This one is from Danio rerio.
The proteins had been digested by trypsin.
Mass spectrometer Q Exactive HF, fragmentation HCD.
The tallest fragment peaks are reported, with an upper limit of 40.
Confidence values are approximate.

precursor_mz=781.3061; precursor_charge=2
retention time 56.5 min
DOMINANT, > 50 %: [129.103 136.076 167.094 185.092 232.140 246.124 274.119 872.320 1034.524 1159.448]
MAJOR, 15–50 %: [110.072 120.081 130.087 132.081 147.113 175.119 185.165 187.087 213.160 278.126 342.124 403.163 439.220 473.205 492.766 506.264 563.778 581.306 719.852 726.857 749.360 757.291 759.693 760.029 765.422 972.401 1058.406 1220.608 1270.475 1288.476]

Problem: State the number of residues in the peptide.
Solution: 12 residues in total.

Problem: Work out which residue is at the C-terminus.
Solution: R, that is, arginine.

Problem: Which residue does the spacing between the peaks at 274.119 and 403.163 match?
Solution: It works out to 129.044, which fits glutamate (E) (residue mass 129.043).

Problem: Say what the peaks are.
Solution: [(175.12, "y1 +R"), (232.14, "y2 +G"), (757.29, "y6"), (872.32, "y7 +D"), (1058.41, "y8 +W"), (1159.45, "y9 +T"), (274.12, "b2 +SW"), (403.16, "b3 +E"), (1270.48, "y10-H2O"), (246.12, "a2"), (136.08, "Y immonium")]

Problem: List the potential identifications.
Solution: SWETWDSYC[Carbamidomethyl]N[Deamidated]GR [98%]

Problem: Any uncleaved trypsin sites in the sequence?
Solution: No site was missed.